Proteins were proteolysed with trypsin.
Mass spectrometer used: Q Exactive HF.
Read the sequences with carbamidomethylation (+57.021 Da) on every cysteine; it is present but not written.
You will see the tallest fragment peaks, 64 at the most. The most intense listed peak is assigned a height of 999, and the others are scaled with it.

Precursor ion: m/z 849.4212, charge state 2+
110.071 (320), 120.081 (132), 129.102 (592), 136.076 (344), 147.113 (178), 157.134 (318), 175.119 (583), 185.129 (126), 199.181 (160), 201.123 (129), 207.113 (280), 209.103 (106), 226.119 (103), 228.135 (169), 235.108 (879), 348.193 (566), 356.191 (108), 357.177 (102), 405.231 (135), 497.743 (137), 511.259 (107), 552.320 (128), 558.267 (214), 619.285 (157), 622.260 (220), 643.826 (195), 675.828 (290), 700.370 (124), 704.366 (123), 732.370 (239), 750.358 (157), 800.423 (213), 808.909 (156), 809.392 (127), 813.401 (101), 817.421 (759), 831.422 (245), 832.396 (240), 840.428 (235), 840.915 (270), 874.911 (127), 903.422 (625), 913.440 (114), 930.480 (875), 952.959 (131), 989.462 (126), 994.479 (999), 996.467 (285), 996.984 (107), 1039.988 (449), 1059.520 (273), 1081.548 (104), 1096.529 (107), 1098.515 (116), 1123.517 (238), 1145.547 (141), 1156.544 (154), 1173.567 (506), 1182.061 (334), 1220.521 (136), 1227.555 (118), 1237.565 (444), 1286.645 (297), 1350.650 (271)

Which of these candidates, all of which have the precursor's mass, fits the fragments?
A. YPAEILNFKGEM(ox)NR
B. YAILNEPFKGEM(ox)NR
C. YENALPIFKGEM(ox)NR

B
The matched b and y ions number 3 for A, 14 for B and 3 for C.

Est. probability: 99%
Matched peaks:
175.119 → y1
622.260 → y5
750.358 → y6
994.479 → y8
497.743 → y8(2+)
1123.517 → y9
1237.565 → y10
619.285 → y10(2+)
1350.650 → y11
675.828 → y11(2+)
732.370 → y12(2+)
235.108 → b2
348.193 → b3
704.366 → b6
558.267 → y5-CH4SO
1059.520 → y9-CH4SO
1173.567 → y10-CH4SO
1286.645 → y11-CH4SO
643.826 → y11-CH4SO(2+)
700.370 → y12-CH4SO(2+)
930.480 → b8-H2O
207.113 → a2
817.421 → precursor-CH4SO(2+)
840.915 → precursor-NH3(2+)
157.134 → int. AI-CO
185.129 → int. AI
228.135 → int. LN
357.177 → int. LNE
120.081 → immonium F
136.076 → immonium Y